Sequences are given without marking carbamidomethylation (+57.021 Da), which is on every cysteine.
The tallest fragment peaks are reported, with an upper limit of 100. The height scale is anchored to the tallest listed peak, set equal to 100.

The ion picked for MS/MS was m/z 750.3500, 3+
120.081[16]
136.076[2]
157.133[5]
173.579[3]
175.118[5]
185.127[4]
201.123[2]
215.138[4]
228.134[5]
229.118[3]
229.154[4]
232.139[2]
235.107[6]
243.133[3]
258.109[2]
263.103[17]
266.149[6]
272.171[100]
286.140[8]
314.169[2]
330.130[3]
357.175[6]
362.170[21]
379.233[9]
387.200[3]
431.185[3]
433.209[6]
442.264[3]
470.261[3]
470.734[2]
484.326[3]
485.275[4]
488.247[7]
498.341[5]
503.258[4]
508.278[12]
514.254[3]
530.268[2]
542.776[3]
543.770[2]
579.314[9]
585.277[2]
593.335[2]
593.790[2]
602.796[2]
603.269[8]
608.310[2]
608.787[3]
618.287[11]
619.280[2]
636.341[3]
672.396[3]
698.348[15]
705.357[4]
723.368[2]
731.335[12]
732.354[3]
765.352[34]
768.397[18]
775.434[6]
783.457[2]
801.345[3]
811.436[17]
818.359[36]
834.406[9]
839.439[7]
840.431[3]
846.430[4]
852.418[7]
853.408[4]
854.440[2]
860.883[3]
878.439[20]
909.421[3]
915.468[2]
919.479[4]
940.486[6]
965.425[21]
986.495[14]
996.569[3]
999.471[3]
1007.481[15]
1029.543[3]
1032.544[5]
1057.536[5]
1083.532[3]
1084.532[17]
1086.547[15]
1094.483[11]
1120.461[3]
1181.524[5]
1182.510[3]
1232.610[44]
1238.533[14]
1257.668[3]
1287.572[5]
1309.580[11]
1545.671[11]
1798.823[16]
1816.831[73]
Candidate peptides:
* FDVAPPAIEAGSEFSQDTDPR (prob. 99%)
Elemental formula: C98H145N25O36
Error: -0.1 ppm
Matched intensity: 56%
Backbone bonds with an ion: 18 of 20
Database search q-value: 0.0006
Observed mass: 2248.028 Da
Residues the ladder does not order: F1-D2, P6-A7
Ions assigned: 120.081 imm. F, 157.133 int(AI-CO), 175.118 y1, 185.127 int(AI), 215.138 int(IE-CO), 235.107 a2, 243.133 int(IE), 258.109 int(EAG), 263.103 b2, 266.149 int(APP), 272.171 y2, 286.140 int(DVA), 314.169 int(AIE), 362.170 b3, 379.233 int(PPAI), 387.200 y3, 433.209 b4, 488.247 y4, 508.278 int(PPAIE), 530.268 b5, 579.314 int(PPAIEA), 603.269 y5, 698.348 b7, 731.335 y6, 801.345 y7-NH3, 811.436 b8, 818.359 y7, 940.486 b9, 965.425 y8, 1094.483 y9, 1181.524 y10, 1238.533 y11, 1309.580 y12, 1798.823 y17-H2O, 1816.831 y17

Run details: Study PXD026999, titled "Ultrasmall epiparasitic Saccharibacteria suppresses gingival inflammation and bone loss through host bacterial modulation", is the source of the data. The material is from Schaalia odontolytica. Sample conditions: material: cell wall; medium: brain heart infusion (BHI) broth; time: 24 h growth; extract: mutanolysin-released cell wall proteins. Protease for the digest: trypsin. Which instrument? Orbitrap Fusion.